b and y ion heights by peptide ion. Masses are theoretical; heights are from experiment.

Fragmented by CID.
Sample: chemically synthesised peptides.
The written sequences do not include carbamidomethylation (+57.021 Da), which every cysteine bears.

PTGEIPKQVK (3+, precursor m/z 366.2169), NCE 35
147.113	6	y(1)
199.108	9	b(2)
246.181	2	y(2)
251.671	5	y(4)^2
256.129	2	b(3)
300.197	31	y(5)^2
356.739	33	y(6)^2
374.240	3	y(3)
385.172	23	b(4)
421.261	4	y(7)^2
426.235	5	b(8)^2
449.771	79	y(8)^2
475.769	5	b(9)^2
498.256	13	b(5)
500.295	100	y(9)^2
502.335	6	y(4)
599.388	33	y(5)
712.472	4	y(6)
723.404	2	b(7)

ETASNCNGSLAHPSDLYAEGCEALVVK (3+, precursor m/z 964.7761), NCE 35
302.135	3	b(3)
329.710	3	y(6)^2
345.250	12	y(3)
409.726	5	y(7)^2
438.236	5	y(8)^2
458.334	12	y(4)
503.210	8	b(5)
529.371	12	y(5)
538.276	6	y(10)^2
619.808	24	y(11)^2
621.762	9	b(12)^2
658.413	15	y(6)
663.240	5	b(6)
670.288	3	b(13)^2
676.350	4	y(12)^2
713.804	3	b(14)^2
771.318	19	b(15)^2
777.283	19	b(7)
818.444	44	y(7)
825.906	55	y(15)^2
827.860	15	b(16)^2
834.305	18	b(8)
875.466	100	y(8)
894.435	62	y(16)^2
909.392	33	b(17)^2
921.337	47	b(9)
929.954	60	y(17)^2
944.910	15	b(18)^2
986.496	38	y(18)^2
1004.508	51	y(9)
1009.431	5	b(19)^2
1030.012	29	y(19)^2
1034.421	3	b(10)
1037.942	8	b(20)^2
1058.523	90	y(20)^2
1075.545	85	y(10)
1105.458	6	b(11)
1115.544	67	y(21)^2
1117.958	5	b(21)^2
1182.479	5	b(22)^2
1195.559	81	y(22)^2
1217.997	9	b(23)^2
1238.609	40	y(11)
1242.517	19	b(12)
1252.581	54	y(23)^2
1274.539	14	b(24)^2
1296.097	68	y(24)^2
1324.074	10	b(25)^2
1331.615	28	y(25)^2
1339.570	4	b(13)
1351.693	13	y(12)
1373.608	19	b(26)^2
1382.139	1	y(26)^2
1426.602	8	b(14)
1466.720	4	y(13)
1553.752	4	y(14)
1650.804	12	y(15)
1654.713	3	b(16)

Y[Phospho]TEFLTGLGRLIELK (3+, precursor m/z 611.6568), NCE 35
260.197	6	y(2)
345.085	33	b(2)
386.258	2	y(6)^2
414.769	11	y(7)^2
471.311	5	y(8)^2
474.127	6	b(3)
499.821	28	y(9)^2
502.324	3	y(4)
550.345	51	y(10)^2
606.887	4	y(11)^2
621.196	1	b(4)
666.323	3	b(11)^2
680.422	97	y(12)^2
722.865	2	b(12)^2
734.280	12	b(5)
744.943	100	y(13)^2
787.387	5	b(13)^2
795.467	13	y(14)^2
835.327	4	b(6)
998.636	1	y(9)
1005.433	3	b(8)

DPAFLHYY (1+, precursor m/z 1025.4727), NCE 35
482.203	11	y(3)
544.277	4	b(5)
595.287	4	y(4)
681.336	22	b(6)
742.356	10	y(5)
813.393	6	y(6)
844.399	50	b(7)
910.446	100	y(7)

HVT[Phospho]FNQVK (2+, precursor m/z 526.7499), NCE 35
237.135	100	b(2)
244.645	5	y(4)^2
246.181	11	y(2)
283.112	2	b(4)^2
340.134	2	b(5)^2
374.240	7	y(3)
404.163	22	b(6)^2
408.686	6	y(6)^2
418.149	13	b(3)
453.697	6	b(7)^2
458.220	3	y(7)^2
488.283	37	y(4)
565.217	3	b(4)
635.351	75	y(5)
679.260	8	b(5)
807.319	41	b(6)
816.365	46	y(6)
906.387	30	b(7)
915.434	9	y(7)

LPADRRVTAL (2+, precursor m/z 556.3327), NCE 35
203.139	2	y(2)
211.144	2	b(2)
355.209	5	b(6)^2
358.232	100	y(6)^2
397.208	18	b(4)
404.743	2	b(7)^2
415.746	5	y(7)^2
451.264	3	y(8)^2
455.267	5	b(8)^2
490.785	10	b(9)^2
499.791	99	y(9)^2
715.457	19	y(6)

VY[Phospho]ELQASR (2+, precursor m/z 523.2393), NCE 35
175.119	7	y(1)
262.151	25	y(2)
333.188	77	y(3)
343.105	70	b(2)
461.247	69	y(4)
472.148	73	b(3)
574.331	44	y(5)
585.232	36	b(4)
703.373	100	y(6)
713.291	24	b(5)
784.328	13	b(6)
871.360	4	b(7)
946.403	27	y(7)

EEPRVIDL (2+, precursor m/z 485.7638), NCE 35
247.129	100	y(2)
259.092	11	b(2)
356.721	25	y(6)^2
360.213	10	y(3)
420.217	6	b(7)^2
421.243	3	y(7)^2
459.281	4	y(4)
611.315	1	b(5)
712.435	33	y(6)
724.399	12	b(6)
839.426	4	b(7)

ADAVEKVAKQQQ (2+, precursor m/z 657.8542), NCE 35
258.108	18	b(3)
275.135	6	y(2)
351.201	2	y(6)^2
357.177	11	b(4)
403.194	5	y(3)
415.248	5	y(7)^2
456.761	2	b(9)^2
479.769	6	y(8)^2
486.219	15	b(5)
520.790	9	b(10)^2
529.304	15	y(9)^2
531.289	32	y(4)
564.822	100	y(10)^2
584.820	42	b(11)^2
602.326	51	y(5)
614.314	11	b(6)
622.336	10	y(11)^2
701.394	37	y(6)
713.383	37	b(7)
784.420	34	b(8)
829.489	31	y(7)
912.515	18	b(9)
958.532	23	y(8)
1040.573	20	b(10)
1057.600	3	y(9)
1168.632	16	b(11)

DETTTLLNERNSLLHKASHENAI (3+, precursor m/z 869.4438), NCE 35
346.124	9	b(3)
503.757	9	y(9)^2
560.299	9	y(10)^2
583.283	14	y(5)
644.312	5	b(11)^2
660.357	5	y(12)^2
661.304	9	b(6)
670.315	23	y(6)
687.828	14	b(12)^2
717.378	5	y(13)^2
741.353	27	y(7)
744.370	32	b(13)^2
774.388	5	b(7)
795.429	18	y(14)^2
800.912	9	b(14)^2
859.950	9	y(15)^2
916.972	55	y(16)^2
933.489	64	b(16)^2
969.008	23	b(17)^2
973.514	86	y(17)^2
1006.506	50	y(9)
1012.524	27	b(18)^2
1017.474	5	b(9)
1030.056	73	y(18)^2
1081.053	100	b(19)^2
1119.591	18	y(10)
1131.104	68	y(20)^2
1145.575	73	b(20)^2
1173.575	18	b(10)
1181.627	64	y(21)^2
1202.596	14	b(21)^2
1238.115	9	b(22)^2
1487.734	14	b(13)
1600.818	18	b(14)